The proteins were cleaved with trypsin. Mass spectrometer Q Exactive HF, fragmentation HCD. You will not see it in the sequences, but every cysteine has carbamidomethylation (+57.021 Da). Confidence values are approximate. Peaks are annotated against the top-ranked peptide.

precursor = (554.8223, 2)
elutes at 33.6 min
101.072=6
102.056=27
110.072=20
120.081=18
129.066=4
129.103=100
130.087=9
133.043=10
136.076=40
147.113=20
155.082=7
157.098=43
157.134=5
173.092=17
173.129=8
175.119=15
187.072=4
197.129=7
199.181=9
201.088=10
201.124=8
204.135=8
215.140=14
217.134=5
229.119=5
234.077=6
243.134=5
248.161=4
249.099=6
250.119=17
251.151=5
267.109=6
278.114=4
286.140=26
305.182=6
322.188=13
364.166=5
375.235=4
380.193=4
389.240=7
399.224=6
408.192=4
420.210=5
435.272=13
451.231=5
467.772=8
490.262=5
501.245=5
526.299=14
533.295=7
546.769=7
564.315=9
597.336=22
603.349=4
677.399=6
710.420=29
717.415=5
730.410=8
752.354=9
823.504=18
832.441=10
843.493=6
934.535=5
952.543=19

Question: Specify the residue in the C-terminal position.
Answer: K, that is, lysine.

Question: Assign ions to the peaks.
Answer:
- imm E, 102.056
- imm H, 110.072
- a2, 129.103
- y1-NH3, 130.087
- y1, 147.113
- b2, 157.098
- int(VE-CO), 201.124
- int(EI-CO), 215.140
- int(VE), 229.119
- int(EI), 243.134
- int(HL), 251.151
- b3, 286.140
- int(IAH), 322.188
- int(HLE), 380.193
- y3, 389.240
- b4, 399.224
- int(IIAH), 435.272
- int(AHLE), 451.231
- y8-H2O²⁺, 467.772
- y4, 526.299
- y5, 597.336
- y6, 710.420
- y7, 823.504
- y8-H2O, 934.535
- y8, 952.543

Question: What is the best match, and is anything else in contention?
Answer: GVEIIAHLEK
Estimated confidence: 99%
Probably mixed in: NYDAIIDTGK, 2+, precursor 555.28. Ions: y2 204.135, b2 278.114, y3 305.182, y4 420.210, y5 533.295, y7 717.415, y8 832.441